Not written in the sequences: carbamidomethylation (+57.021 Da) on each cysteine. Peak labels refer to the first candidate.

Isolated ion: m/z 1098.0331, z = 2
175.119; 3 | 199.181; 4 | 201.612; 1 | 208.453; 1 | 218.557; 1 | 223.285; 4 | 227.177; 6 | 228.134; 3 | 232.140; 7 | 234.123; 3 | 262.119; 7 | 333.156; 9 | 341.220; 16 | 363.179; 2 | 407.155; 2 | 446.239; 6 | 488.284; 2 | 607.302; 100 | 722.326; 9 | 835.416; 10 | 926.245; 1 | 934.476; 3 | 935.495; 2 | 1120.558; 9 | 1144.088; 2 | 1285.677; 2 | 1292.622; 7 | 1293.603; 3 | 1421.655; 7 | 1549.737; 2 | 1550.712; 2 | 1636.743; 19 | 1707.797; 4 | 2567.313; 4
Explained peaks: y1 = 175.119 | y2 = 232.140 | y3 = 363.179 | y5 = 607.302 | y6 = 722.326 | y7 = 835.416 | y8 = 934.476 | y9 = 1120.558 | y11 = 1292.622 | y12 = 1421.655 | y13 = 1549.737 | y14 = 1636.743 | y15 = 1707.797 | b2 = 227.177 | b3 = 341.220 | b4 = 488.284 | a2 = 199.181 | IN internal = 228.134 | NF-CO internal = 234.123 | NF internal = 262.119 | NFA internal = 333.156 | INFA internal = 446.239
Suggested sequence: IINFASQEGDWVLDPFMGR
How sure: 99%
Modifications: none; Chemical formula: C100H147N25O29S; Precursor mass error: -0.0 ppm; Matched intensity: 91%; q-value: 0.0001; From protein: Type II methyltransferase (NVIE_029000, A0A060HUS2); Protein positions: 287-305; Observed mass: 2194.052 Da

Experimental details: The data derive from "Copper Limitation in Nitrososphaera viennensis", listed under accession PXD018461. Sample: Nitrososphaera viennensis EN76. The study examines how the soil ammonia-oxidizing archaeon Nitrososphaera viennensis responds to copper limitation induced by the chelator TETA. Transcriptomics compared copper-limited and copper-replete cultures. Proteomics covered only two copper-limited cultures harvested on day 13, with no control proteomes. Digestion: trypsin. The mass spectrometer was Q Exactive Plus. Peaks come from MaxQuant's processed lists, in which most multiply charged fragments are given as 1+.